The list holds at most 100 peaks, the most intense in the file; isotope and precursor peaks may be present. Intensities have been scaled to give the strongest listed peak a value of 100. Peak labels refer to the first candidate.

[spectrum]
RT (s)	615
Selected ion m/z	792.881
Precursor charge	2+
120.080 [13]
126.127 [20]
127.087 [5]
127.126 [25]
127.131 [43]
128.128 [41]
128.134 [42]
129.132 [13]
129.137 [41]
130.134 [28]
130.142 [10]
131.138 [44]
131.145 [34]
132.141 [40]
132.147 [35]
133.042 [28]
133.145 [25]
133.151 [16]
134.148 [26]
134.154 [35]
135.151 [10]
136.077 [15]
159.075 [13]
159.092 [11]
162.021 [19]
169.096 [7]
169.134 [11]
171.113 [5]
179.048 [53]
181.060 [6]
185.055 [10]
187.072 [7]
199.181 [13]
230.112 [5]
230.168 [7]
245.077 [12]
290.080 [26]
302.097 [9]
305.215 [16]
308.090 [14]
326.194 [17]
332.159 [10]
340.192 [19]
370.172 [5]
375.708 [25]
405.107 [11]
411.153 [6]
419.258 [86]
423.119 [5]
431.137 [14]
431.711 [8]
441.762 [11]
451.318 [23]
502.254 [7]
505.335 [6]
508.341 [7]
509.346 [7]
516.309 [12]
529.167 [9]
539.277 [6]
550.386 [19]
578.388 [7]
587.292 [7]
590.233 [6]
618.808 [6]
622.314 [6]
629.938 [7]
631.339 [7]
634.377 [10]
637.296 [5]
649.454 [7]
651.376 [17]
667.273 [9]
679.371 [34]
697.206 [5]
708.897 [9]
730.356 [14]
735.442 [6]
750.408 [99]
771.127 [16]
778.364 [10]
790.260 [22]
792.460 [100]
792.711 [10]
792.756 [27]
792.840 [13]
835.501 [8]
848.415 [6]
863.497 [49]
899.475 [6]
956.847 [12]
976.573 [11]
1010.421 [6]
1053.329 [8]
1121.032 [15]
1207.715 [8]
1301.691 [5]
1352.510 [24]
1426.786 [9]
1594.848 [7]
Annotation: b4 (750.408); b1 (419.258); y1 (179.048); b5 (863.497); reporter (131.138); reporter (127.131); reporter (128.134); reporter (128.128); reporter (129.137); reporter (132.141); reporter (132.147); reporter (134.154); reporter (131.145); b3 (679.371); imm(C(cam)) (133.042); reporter (130.134); reporter (134.148); y2-H2O (290.080); reporter (133.145); reporter (127.126); reporter (126.127); a3 (651.376); reporter (133.151); intact tag (305.215); imm(Y) (136.077); internal-GEDE (431.137); y2 (308.090); reporter (129.132); b2 (516.309); b6 (976.573); y3-H2O (405.107); reporter (130.142); internal-PYA (332.159); reporter (135.151); internal-GED (302.097); a5 (835.501); y3 (423.119)
Likeliest peptide: [TMTpro]-NPYALLGEDEC[Carbamidomethyl]
Match confidence: secure
Modifications: a TMTpro tag on the N-terminus and carbamidomethylation on C11; Molecular formula: C62[13C]7H106N14[15N]2O24S; Calculated mass: 1583.7462 Da; Matched intensity: 59%; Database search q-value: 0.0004; Protein match: Guanine nucleotide-binding protein-like 1 (GNL1, P36915); Taxon: Homo sapiens; Measured neutral mass: 1583.747 Da; Order not shown by the fragments: G7-E8

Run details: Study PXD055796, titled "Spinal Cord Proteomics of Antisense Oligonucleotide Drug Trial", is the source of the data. This sample is of Homo sapiens origin. Conditions of this sample: run type: fraction series; material: spinal cord tissue; extract: high-pH reversed-phase peptide fraction; fraction: 57. Enzymatic digestion was performed using trypsin. Spectra were acquired by HCD fragmentation; the instrument was Orbitrap Astral.